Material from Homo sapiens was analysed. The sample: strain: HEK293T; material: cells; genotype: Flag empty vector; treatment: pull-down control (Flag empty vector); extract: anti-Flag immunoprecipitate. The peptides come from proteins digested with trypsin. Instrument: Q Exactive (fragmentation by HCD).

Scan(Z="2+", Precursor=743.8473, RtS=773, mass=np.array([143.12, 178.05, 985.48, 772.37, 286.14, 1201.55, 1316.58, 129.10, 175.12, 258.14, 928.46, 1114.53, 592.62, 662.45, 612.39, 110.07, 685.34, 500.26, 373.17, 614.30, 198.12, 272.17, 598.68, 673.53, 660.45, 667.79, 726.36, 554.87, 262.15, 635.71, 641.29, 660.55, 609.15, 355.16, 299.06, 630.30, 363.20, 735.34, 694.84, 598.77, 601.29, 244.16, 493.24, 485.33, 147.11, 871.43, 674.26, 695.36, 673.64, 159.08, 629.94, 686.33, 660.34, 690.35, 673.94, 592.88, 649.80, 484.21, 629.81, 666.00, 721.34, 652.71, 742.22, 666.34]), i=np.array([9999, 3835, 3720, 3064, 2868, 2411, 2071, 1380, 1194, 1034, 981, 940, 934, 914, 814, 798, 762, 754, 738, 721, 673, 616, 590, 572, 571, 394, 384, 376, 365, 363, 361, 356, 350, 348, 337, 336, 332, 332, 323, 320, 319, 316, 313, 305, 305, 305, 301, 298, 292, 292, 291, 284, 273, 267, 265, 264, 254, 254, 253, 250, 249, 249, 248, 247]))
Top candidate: [Carbamidomethyl]-IDSEGGVSANHTSR (0.85)
Modified residues: carbamidomethylation on the N-terminus
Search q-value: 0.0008
Taxon: Homo sapiens
Neutral mass: 1485.680 Da
Order not shown by the fragments: none
Annotated peaks:
mz,ion
175.12,y1 +R
262.15,y2 +S
363.20,y3 +T
500.26,y4 +H
614.30,y5 +N
685.34,y6 +A
772.37,y7 +S
871.43,y8 +V
928.46,y9 +G
985.48,y10 +G
493.24,y10^2+
1114.53,y11 +E
1201.55,y12 +S
601.29,y12^2+
1316.58,y13 +D
286.14,b2 +[Carbamidomethyl]-ID
373.17,b3 +S
649.80,y13-H2O^2+
355.16,b3-H2O
484.21,b4-H2O
143.12,a1
258.14,a2
735.34,p-NH3^2+
159.08,internal-SA
110.07,Imm-H